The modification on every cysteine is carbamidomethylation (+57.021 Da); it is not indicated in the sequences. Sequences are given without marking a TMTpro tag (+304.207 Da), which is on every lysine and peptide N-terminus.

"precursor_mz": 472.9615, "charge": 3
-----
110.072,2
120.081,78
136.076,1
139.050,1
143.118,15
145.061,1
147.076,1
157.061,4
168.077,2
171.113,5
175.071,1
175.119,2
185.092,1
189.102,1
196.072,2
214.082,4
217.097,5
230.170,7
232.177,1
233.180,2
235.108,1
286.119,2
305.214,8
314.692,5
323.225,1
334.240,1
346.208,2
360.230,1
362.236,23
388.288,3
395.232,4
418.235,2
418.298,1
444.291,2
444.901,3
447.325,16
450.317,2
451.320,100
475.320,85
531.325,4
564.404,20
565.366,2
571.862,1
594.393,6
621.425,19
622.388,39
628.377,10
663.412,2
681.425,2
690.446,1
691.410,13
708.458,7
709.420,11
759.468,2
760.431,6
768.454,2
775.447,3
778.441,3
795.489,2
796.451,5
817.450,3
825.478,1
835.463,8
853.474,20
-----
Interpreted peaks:
y(1)	451.320
b(2)	475.320
immonium F	120.081
b(3)	622.388
b(1)	362.236
b(6)	853.474
y(2)	564.404
y(3)	621.425
a(2)	447.325
internal GL-CO	143.118
b(4)-H2O	691.410
b(4)	709.420
b(6)-H2O	835.463
cleaved tag	305.214
y(4)	708.458
a(3)	594.393
internal GL	171.113
b(5)	796.451
internal FS-H2O	217.097
internal SS-H2O	157.061
b(5)-H2O	778.441
y(5)	795.489
a(4)	681.425
a(5)	768.454
internal SG	145.061
a(6)	825.478
internal SS	175.071
internal SS-CO	147.076
y(4)-H2O	690.446
a(1)	334.240
internal FS	235.108
Top hit: GIFSSGLK
Probability correct: 99%
PTMs: only the fixed ones
Calculated mass: 1415.8633 Da
Error: -0.5 ppm
Explained intensity: 85%
Cleavages seen: 7 of 7
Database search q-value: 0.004
From protein: succinate--CoA ligase (GDP-forming) (SUCLG2, A0A9F2W941)
Residues: 95-102
Taxon: Python bivittatus
Precursor neutral mass: 1415.863 Da
Order not fixed by the main ion series: none

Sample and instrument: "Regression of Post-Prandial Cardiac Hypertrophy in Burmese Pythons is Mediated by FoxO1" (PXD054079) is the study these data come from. The sample was obtained from Python bivittatus. Sample details: material: heart ventricle tissue; mixed: pooled feeding timepoints (TMT multiplex). Proteins were proteolysed with trypsin. Tandem mass spectra were obtained on Q Exactive HF-X. Charge deconvolution was applied to those fragments whose charge was readable.